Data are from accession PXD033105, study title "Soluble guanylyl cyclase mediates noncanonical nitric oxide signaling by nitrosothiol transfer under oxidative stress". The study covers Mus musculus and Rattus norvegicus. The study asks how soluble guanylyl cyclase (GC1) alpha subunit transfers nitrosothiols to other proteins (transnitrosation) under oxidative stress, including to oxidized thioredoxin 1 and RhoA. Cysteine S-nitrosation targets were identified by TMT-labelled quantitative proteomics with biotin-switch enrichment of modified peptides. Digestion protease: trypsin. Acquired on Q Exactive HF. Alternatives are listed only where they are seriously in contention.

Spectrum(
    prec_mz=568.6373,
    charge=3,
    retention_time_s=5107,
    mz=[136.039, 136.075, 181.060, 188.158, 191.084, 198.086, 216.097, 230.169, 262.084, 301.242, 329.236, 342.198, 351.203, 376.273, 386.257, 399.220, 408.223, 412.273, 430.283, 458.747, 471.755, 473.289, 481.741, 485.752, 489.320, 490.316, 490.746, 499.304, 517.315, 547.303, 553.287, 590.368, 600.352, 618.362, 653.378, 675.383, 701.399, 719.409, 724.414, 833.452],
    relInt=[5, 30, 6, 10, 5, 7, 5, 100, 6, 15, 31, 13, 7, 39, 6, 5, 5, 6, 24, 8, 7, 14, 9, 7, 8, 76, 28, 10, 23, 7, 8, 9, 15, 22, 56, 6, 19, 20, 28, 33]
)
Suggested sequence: [+229.1629]-VTSTTNM[+15.9949]AYNK[+229.1629] [99%]
Mods: a TMT 6/10/11-plex tag on the N-terminus, oxidation on M7 and a TMT 6/10/11-plex tag on K11; Error: -3.8 ppm; Intensity explained: 82%; Residues whose order the peaks leave open: none
Ions assigned: tag ion (230.169), y2 (490.316), y3 (653.378), y1 (376.273), b6 (833.452), b1 (329.236), imm Y (136.075), y4 (724.414), b2 (430.283), b3 (517.315), b4 (618.362), b5 (719.409), b5-H2O (701.399), a1 (301.242), b4-H2O (600.352), y2-NH3 (473.289), b3-H2O (499.304), a4 (590.368), a3 (489.320), precursor-CH4SO 3+ (547.303), internal TN-H2O (198.086), internal NM[+15.9949] (262.084), b2-H2O (412.273), internal TN (216.097)